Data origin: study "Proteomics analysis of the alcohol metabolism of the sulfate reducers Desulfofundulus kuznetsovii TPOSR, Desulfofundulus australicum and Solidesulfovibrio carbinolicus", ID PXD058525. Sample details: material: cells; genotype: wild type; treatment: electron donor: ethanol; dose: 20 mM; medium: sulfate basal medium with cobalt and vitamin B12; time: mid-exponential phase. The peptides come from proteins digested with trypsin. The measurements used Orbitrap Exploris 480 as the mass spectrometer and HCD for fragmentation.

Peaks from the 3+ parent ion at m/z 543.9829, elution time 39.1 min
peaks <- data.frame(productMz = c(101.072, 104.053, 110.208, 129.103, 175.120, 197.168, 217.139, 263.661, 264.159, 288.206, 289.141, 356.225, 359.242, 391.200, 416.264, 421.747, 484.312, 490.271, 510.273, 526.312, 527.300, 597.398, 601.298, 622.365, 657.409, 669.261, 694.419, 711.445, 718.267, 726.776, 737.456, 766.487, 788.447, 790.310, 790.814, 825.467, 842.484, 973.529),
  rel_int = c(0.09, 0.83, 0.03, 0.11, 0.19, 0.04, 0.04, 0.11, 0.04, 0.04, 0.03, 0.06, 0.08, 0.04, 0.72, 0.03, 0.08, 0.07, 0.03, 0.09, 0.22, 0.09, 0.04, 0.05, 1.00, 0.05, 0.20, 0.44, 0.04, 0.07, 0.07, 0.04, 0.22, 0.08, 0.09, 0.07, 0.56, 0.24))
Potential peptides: {"KIEILNMMLQGALR": "99%"}
Modified residues: none | Chemical formula: C71H128N20O19S2 | Calculated monoisotopic mass: 1628.9106 Da | Cleavages seen: 9 of 13 | Source protein: ATP phosphoribosyltransferase (hisG, A0A4P6HH31) | Position in protein: 205-218 | Measured neutral mass: 1628.927 Da | Order not fixed by the main ion series: K1-I4, L9-Q10
Explained peaks: 101.072 (Q immonium), 104.053 (M immonium), 175.120 (y1), 288.206 (y2), 356.225 (b6²⁺), 359.242 (y3), 416.264 (y4), 421.747 (b7²⁺), 484.312 (b4), 527.300 (y5-NH3), 597.398 (b5), 657.409 (y6), 694.419 (b6-NH3), 711.445 (b6), 788.447 (y7), 825.467 (b7-NH3), 842.484 (b7), 973.529 (b8)